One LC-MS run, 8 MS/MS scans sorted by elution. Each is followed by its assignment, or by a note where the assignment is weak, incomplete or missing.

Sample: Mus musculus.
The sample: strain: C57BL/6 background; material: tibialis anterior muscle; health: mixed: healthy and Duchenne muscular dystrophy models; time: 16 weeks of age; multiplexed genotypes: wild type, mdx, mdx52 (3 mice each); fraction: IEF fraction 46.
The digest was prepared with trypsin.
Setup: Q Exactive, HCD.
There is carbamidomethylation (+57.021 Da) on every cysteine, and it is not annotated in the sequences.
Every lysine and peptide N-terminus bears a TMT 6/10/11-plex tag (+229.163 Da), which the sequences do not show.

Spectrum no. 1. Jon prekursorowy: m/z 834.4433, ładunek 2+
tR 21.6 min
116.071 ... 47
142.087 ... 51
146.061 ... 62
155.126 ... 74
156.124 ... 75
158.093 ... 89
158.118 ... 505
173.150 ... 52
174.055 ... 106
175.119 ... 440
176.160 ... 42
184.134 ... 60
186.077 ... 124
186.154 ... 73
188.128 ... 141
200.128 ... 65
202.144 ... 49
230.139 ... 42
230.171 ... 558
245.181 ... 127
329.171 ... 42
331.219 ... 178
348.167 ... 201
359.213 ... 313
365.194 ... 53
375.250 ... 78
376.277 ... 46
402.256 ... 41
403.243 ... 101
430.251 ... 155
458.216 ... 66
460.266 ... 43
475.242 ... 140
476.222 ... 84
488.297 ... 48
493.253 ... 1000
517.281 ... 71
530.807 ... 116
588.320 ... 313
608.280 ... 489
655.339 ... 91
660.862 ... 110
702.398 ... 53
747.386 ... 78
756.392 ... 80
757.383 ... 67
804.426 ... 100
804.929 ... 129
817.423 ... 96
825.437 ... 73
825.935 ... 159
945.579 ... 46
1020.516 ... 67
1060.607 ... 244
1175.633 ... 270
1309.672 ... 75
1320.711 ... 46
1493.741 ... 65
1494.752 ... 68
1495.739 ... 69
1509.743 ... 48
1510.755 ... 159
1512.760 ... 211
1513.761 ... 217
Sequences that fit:
1. EASAKDDQW[+3.9949]R (0.90)
Chemical formula: C65[13C]8H116N18[15N]2O24
Measured neutral mass: 1666.872 Da
Residues whose order the peaks leave open: none
Labelled peaks:
| m/z | ion |
|---|---|
| 493.253 | y3 |
| 230.171 | whole tag |
| 608.280 | y4 |
| 175.119 | y1 |
| 359.213 | b1 |
| 588.320 | b4 |
| 1175.633 | b7 |
| 1060.607 | b6 |
| 348.167 | y2-NH3 |
| 331.219 | a1 |
| 825.935 | prec-NH3^2+ |
| 430.251 | b2 |
| 475.242 | y3-H2O |
| 530.807 | b6^2+ |
| 655.339 | y9^2+ |
| 158.093 | y1-NH3 |
| 476.222 | y3-NH3 |
| 747.386 | b9^2+ |
| 1309.672 | y9 |
| 825.437 | prec-H2O^2+ |
| 517.281 | b3 |
| 365.194 | y2 |
| 945.579 | b5 |
| 402.256 | a2 |

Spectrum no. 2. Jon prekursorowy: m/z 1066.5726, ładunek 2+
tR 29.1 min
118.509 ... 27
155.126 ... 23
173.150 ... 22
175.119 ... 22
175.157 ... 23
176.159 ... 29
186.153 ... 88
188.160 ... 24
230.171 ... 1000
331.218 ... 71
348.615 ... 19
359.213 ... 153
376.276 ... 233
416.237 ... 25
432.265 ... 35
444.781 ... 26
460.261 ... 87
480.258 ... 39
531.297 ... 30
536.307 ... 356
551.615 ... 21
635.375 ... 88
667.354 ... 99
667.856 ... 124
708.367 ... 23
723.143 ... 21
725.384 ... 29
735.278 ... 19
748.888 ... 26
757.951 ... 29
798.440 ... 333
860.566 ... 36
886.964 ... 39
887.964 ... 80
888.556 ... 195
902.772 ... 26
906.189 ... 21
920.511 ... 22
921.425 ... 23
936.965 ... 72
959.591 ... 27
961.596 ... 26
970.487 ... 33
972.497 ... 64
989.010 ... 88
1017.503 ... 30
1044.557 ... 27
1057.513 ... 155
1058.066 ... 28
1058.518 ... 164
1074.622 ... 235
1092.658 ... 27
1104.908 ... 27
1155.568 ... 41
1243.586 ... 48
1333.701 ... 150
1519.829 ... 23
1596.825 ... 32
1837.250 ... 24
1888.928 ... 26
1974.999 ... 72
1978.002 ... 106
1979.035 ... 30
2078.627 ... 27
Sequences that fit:
1. ETAKADSGDYVCK at M+1 (0.99)
Chemical formula: C83[13C]12H154N19[15N]3O30S
Measured neutral mass: 2131.131 Da (M+1 peak)
Residues whose order the peaks leave open: G8-D9
Labelled peaks:
| m/z | ion |
|---|---|
| 230.171 | whole tag |
| 536.307 | y2 |
| 798.440 | y4 |
| 1074.622 | b6 |
| 376.276 | y1 |
| 888.556 | b4 |
| 1058.518 | y7 M+1 |
| 1057.513 | y7 |
| 359.213 | b1 |
| 1333.701 | b9 |
| 667.856 | b9^2+ M+1 |
| 667.354 | b9^2+ |
| 635.375 | y3 |
| 460.261 | b2 |
| 331.218 | a1 |
| 1243.586 | y9 |
| 886.964 | y12^2+ |
| 860.566 | a4 |
| 432.265 | a2 |
| 970.487 | y6 |
| 531.297 | b3 |
| 959.591 | b5 |
| 748.888 | b10^2+ |

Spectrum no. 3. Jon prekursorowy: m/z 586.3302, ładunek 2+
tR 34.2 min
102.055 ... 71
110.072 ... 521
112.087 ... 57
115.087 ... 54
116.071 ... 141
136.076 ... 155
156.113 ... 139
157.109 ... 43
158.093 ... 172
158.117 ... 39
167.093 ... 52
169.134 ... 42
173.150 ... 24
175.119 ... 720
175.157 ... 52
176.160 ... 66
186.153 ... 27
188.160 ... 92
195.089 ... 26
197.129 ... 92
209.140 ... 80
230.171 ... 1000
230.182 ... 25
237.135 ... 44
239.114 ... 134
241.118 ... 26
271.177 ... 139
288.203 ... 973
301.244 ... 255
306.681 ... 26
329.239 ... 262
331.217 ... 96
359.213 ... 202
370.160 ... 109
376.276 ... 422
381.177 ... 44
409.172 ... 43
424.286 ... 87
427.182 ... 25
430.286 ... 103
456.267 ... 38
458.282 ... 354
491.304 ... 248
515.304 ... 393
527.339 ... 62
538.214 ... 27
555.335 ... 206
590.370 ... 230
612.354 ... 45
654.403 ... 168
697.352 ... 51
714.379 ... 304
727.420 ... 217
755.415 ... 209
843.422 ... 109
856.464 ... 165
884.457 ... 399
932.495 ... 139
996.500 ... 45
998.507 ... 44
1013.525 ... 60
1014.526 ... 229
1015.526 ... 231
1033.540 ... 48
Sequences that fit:
1. VEGPE[+14.0157]EIR (0.85)
2. something else (0.15)
Chemical formula: C48[13C]4H87N12[15N]O17
Measured neutral mass: 1170.646 Da
Residues whose order the peaks leave open: none
Labelled peaks:
| m/z | ion |
|---|---|
| 230.171 | whole tag |
| 288.203 | y2 |
| 175.119 | y1 |
| 884.457 | b6 |
| 515.304 | b3 |
| 458.282 | b2 |
| 714.379 | y6 |
| 329.239 | b1 |
| 301.244 | a1 |
| 727.420 | a5 |
| 755.415 | b5 |
| 158.093 | y1-NH3 |
| 856.464 | a6 |
| 271.177 | y2-NH3 |
| 370.160 | internal-PE[+14.0157]E |
| 843.422 | y7 |
| 430.286 | a2 |
| 102.055 | imm E |
| 112.087 | imm R-NH3 |
| 697.352 | y6-NH3 |
| 612.354 | b4 |
| 157.109 | y1-H2O |
| 241.118 | internal-PE[+14.0157] |
| 427.182 | internal-EGPE[+14.0157] |

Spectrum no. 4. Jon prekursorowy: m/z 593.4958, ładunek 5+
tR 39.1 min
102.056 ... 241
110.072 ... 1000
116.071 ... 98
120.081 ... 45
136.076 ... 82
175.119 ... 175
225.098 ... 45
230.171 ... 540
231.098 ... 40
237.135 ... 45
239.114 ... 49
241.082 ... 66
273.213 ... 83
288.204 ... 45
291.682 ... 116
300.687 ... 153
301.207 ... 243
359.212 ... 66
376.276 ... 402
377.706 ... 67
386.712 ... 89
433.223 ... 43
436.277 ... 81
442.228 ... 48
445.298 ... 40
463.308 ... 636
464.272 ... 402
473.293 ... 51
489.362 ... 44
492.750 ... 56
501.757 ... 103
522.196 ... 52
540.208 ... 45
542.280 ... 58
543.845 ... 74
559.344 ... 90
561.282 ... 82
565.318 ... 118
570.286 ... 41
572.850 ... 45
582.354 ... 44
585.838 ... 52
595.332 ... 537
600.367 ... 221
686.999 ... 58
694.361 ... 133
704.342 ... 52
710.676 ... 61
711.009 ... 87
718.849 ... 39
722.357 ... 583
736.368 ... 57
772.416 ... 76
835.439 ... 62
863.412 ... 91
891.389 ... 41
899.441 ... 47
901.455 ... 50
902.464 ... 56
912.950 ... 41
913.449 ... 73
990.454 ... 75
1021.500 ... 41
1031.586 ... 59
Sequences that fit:
1. AYEEIADEE[+14.0157]RFEVHTEGDHSK (0.25)
2. AYEEIADE[+14.0157]ERFEVHTEGDHSK (0.25)
3. AYEEIADEERFE[+14.0157]VHTEGDHSK (0.25)
4. something else (0.25)
Too few site-determining ions to place the modification firmly.
Measured neutral mass: 2962.443 Da
Labelled peaks, taking the likeliest candidate:
| m/z | ion |
|---|---|
| 110.072 | imm H |
| 463.308 | y2 |
| 722.357 | b4 |
| 230.171 | whole tag |
| 376.276 | y1 |
| 464.272 | b2 |
| 301.207 | b1 |
| 102.056 | imm E |
| 600.367 | y3 |
| 300.687 | y3^2+ |
| 694.361 | a4 |
| 565.318 | a3 |
| 291.682 | y3-H2O^2+ |
| 501.757 | y7^2+ |
| 863.412 | b12^2+ |
| 386.712 | y5^2+ |
| 273.213 | a1 |
| 136.076 | imm Y |
| 561.282 | y8-H2O^2+ |
| 436.277 | a2 |
| 772.416 | y5 |
| 913.449 | b13^2+ M+1 |
| 377.706 | y5-H2O^2+ |
| 835.439 | b5 |
| 492.750 | y7-H2O^2+ |
| 902.464 | y6 M+1 |
| 704.342 | b4-H2O |
| 901.455 | y6 |
| 239.114 | internal-HT |
| 442.228 | y6-H2O^2+ |
| 225.098 | internal-HS |
| 120.081 | imm F |
| 237.135 | internal-VH |
| 582.354 | y3-H2O |
| 433.223 | internal-RFE |
| 912.950 | b13^2+ |
| 1021.500 | b7 |
| 570.286 | y8^2+ |
| 231.098 | internal-TE |
| 445.298 | y2-H2O |

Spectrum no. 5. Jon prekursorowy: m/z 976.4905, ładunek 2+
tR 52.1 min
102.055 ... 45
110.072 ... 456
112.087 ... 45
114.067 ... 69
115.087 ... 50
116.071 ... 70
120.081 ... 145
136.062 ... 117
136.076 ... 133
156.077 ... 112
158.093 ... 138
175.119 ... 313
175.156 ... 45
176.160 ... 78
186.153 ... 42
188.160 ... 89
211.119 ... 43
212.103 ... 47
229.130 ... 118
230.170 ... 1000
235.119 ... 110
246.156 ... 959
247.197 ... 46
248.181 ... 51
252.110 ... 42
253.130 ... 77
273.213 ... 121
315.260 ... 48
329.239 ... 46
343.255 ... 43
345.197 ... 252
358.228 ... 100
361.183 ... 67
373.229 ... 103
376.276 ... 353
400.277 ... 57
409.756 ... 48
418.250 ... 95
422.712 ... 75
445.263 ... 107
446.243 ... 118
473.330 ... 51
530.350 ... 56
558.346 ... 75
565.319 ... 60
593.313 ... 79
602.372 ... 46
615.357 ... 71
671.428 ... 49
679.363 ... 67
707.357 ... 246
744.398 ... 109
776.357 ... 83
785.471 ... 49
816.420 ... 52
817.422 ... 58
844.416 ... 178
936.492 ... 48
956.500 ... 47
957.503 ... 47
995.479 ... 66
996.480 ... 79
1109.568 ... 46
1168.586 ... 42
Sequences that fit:
1. DTFNHLTTW[+3.9949]LEDAR (0.85)
2. something else (0.15)
Chemical formula: C83[13C]4H131N22[15N]O28
Measured neutral mass: 1950.966 Da
Residues whose order the peaks leave open: T7-E11
Labelled peaks:
| m/z | ion |
|---|---|
| 230.170 | whole tag |
| 246.156 | y2 |
| 110.072 | imm H |
| 175.119 | y1 |
| 345.197 | b1 |
| 707.357 | b4 |
| 844.416 | b5 |
| 120.081 | imm F |
| 158.093 | y1-NH3 |
| 446.243 | b2 |
| 229.130 | y2-NH3 |
| 418.250 | a2 |
| 776.357 | y6-NH3 |
| 996.480 | y8 M+1 |
| 593.313 | b3 |
| 679.363 | a4 |
| 361.183 | y3 |
| 995.479 | y8 |
| 565.319 | a3 |
| 816.420 | a5 |
| 957.503 | b6 |
| 102.055 | imm E |
| 112.087 | imm R-NH3 |
| 252.110 | internal-NH |

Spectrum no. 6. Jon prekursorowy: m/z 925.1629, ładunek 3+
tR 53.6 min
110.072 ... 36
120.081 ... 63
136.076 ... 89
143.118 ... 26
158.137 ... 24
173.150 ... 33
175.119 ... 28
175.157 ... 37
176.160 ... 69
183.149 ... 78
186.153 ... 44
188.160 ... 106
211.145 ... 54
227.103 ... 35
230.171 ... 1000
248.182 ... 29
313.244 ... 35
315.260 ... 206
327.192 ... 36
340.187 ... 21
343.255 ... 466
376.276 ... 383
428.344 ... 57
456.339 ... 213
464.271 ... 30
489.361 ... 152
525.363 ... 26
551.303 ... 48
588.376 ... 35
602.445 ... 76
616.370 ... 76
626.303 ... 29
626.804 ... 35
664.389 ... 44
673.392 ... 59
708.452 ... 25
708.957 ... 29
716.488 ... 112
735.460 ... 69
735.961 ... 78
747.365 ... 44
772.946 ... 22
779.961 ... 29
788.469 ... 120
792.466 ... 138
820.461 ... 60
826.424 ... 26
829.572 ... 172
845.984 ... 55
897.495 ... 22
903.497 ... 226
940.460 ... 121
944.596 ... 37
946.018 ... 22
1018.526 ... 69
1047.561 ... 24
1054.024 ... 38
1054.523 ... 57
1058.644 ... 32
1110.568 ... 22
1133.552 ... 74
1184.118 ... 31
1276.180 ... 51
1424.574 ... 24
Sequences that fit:
1. LICGFM[+15.9949]DDCKNDINLLK at M+1 (0.99)
Chemical formula: C112[13C]12H205N26[15N]3O35S3
Measured neutral mass: 2772.467 Da (M+1 peak)
Residues whose order the peaks leave open: none
Labelled peaks:
| m/z | ion |
|---|---|
| 230.171 | whole tag |
| 343.255 | b1 |
| 376.276 | y1 |
| 903.497 | y11^2+ |
| 456.339 | b2 |
| 315.260 | a1 |
| 829.572 | y5 |
| 489.361 | y2 |
| 792.466 | a5 |
| 788.469 | y9^2+ |
| 716.488 | y4 |
| 616.370 | b3 |
| 602.445 | y3 |
| 1133.552 | b15-H2O^2+ |
| 1018.526 | b7-CH4SO |
| 120.081 | imm F |
| 820.461 | b5 |
| 673.392 | b4 |
| 428.344 | a2 |
| 845.984 | y10^2+ |
| 747.365 | internal-DCKN |
| 944.596 | y6 |
| 588.376 | a3 |
| 1058.644 | y7 |
| 779.961 | y9-NH3^2+ |
| 708.957 | y8^2+ M+1 |
| 708.452 | y8^2+ |

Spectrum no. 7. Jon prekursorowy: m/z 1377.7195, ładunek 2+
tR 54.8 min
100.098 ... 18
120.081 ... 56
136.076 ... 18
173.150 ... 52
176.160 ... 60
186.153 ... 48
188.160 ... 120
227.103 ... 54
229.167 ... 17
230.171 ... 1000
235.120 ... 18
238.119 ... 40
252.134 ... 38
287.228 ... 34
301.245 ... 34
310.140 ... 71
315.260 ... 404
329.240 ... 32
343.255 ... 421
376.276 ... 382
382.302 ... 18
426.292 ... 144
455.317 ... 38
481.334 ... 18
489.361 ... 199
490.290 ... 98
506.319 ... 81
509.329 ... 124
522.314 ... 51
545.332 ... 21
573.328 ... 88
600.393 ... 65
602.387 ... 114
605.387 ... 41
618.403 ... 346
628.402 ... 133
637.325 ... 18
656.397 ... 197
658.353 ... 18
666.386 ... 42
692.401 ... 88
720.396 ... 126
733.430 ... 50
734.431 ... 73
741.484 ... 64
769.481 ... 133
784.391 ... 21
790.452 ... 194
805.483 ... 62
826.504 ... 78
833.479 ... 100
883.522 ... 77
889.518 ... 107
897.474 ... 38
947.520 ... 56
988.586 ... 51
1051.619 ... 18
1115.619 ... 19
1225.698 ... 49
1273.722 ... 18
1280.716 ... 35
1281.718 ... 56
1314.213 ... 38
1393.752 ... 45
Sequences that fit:
1. IMM[+31.9898]FIGGPATQGPGM[+15.9949]VVGDELK (0.35)
2. IM[+31.9898]MFIGGPATQGP[+15.9949]GMVVGDELK (0.25)
3. IM[+31.9898]MFIGGPATQGPGM[+15.9949]VVGDELK (0.15)
4. IM[+31.9898]MFIGGP[+15.9949]ATQGPGMVVGDELK (0.10)
Too few site-determining ions to place the modification firmly.
Measured neutral mass: 2753.424 Da
Labelled peaks, taking the likeliest candidate:
| m/z | ion |
|---|---|
| 230.171 | whole tag |
| 343.255 | b1 |
| 315.260 | a1 |
| 376.276 | y1 |
| 618.403 | y3 |
| 489.361 | y2 |
| 790.452 | y5 |
| 889.518 | y6 |
| 600.393 | y3-H2O |
| 120.081 | imm F |
| 988.586 | y7 |
| 733.430 | y4 |
| 1225.698 | y10-CH4SO |
| 897.474 | b5 |
| 784.391 | b4 |
| 637.325 | b3 |

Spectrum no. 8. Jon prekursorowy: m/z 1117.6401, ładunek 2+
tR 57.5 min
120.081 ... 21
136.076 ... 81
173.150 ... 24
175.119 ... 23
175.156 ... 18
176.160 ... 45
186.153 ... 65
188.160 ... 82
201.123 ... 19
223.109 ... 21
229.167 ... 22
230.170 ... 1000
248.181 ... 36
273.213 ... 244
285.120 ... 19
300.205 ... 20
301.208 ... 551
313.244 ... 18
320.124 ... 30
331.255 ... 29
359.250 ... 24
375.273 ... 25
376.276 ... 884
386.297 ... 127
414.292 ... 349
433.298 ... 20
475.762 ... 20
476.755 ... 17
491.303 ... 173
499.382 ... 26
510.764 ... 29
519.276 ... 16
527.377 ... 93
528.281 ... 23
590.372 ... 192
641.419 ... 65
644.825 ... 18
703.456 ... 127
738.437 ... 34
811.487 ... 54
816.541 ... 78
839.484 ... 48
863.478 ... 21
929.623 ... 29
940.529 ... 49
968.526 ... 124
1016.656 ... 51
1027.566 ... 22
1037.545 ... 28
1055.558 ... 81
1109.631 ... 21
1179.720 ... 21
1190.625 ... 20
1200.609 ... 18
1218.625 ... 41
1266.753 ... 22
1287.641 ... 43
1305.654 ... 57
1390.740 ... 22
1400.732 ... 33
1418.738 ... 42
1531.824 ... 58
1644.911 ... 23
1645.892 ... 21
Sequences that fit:
1. AIID[-18.0106]NTESYSLLIVDK (0.85)
2. something else (0.15)
Chemical formula: C96[13C]8H170N20[15N]2O31
Measured neutral mass: 2233.266 Da
Residues whose order the peaks leave open: D4-N5
Labelled peaks:
| m/z | ion |
|---|---|
| 230.170 | whole tag |
| 376.276 | y1 |
| 301.208 | b1 |
| 414.292 | b2 |
| 273.213 | a1 |
| 590.372 | y3 |
| 491.303 | y2 |
| 703.456 | y4 |
| 386.297 | a2 |
| 968.526 | b7 |
| 527.377 | b3 |
| 1055.558 | b8 |
| 136.076 | imm Y |
| 816.541 | y5 |
| 1531.824 | b12 |
| 1305.654 | b10 |
| 811.487 | a6 |
| 1016.656 | y7 |
| 940.529 | a7 |
| 839.484 | b6 |
| 1287.641 | b10-H2O |
| 1418.738 | b11 |
| 1218.625 | b9 |
| 738.437 | b5 |
| 1400.732 | b11-H2O |
| 929.623 | y6 |
| 1037.545 | b8-H2O |
| 499.382 | a3 |
| 359.250 | y1-NH3 |
| 1644.911 | b13 |
| 1266.753 | y9 |
| 1390.740 | a11 |
| 1027.566 | a8 |
| 1179.720 | y8 |
| 1190.625 | a9 |
| 201.123 | internal-SL |
| 1200.609 | b9-H2O |